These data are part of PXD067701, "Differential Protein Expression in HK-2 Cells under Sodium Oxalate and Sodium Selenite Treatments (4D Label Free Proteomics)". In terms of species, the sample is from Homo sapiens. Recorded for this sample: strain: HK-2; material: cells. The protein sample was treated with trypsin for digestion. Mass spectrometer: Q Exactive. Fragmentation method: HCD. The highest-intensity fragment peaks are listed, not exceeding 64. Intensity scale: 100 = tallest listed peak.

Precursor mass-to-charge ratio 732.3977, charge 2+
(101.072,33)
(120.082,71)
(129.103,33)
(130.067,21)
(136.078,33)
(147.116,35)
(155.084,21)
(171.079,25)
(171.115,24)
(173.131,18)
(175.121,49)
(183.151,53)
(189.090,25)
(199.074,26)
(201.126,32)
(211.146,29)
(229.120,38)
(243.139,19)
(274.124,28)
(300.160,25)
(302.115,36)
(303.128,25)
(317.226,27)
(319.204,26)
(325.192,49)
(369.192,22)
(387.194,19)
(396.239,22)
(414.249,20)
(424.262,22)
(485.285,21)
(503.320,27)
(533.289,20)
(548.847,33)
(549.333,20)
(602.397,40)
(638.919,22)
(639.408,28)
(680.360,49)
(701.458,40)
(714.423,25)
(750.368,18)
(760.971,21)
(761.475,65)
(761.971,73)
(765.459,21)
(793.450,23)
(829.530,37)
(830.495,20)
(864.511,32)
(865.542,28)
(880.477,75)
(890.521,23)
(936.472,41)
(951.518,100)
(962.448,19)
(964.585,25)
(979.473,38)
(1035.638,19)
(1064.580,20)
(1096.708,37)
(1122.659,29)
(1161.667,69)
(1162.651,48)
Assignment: STNPIASIFAWTR
Probability correct: 99%
Elemental formula: C67H102N18O19 | Theoretical neutral mass: 1462.7569 Da | Explained intensity: 26% | Bond coverage: 8 of 12 | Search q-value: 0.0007 | Observed mass: 1462.781 Da | Peptide ends: one end was not made by the enzyme | Residues the ladder does not order: S1-T2, P4-I5, A10-T12
Peak labels:
(101.072,33) "?"
(120.082,71) "imm(F)"
(129.103,33) "?"
(130.067,21) "?"
(136.078,33) "?"
(147.116,35) "?"
(155.084,21) "?"
(171.079,25) "b2-H2O"
(171.115,24) "?"
(173.131,18) "?"
(175.121,49) "y1"
(183.151,53) "?"
(189.090,25) "b2"
(199.074,26) "?"
(201.126,32) "?"
(211.146,29) "?"
(229.120,38) "?"
(243.139,19) "?"
(274.124,28) "?"
(300.160,25) "?"
(302.115,36) "?"
(303.128,25) "?"
(317.226,27) "?"
(319.204,26) "?"
(325.192,49) "int NPI"
(369.192,22) "?"
(387.194,19) "?"
(396.239,22) "?"
(414.249,20) "?"
(424.262,22) "?"
(485.285,21) "?"
(503.320,27) "?"
(533.289,20) "y4"
(548.847,33) "?"
(549.333,20) "?"
(602.397,40) "?"
(638.919,22) "?"
(639.408,28) "?"
(680.360,49) "y5"
(701.458,40) "?"
(714.423,25) "?"
(750.368,18) "?"
(760.971,21) "?"
(761.475,65) "?"
(761.971,73) "?"
(765.459,21) "?"
(793.450,23) "y6"
(829.530,37) "?"
(830.495,20) "?"
(864.511,32) "?"
(865.542,28) "?"
(880.477,75) "y7"
(890.521,23) "?"
(936.472,41) "?"
(951.518,100) "y8"
(962.448,19) "?"
(964.585,25) "?"
(979.473,38) "?"
(1035.638,19) "?"
(1064.580,20) "?"
(1096.708,37) "?"
(1122.659,29) "?"
(1161.667,69) "y10"
(1162.651,48) "?"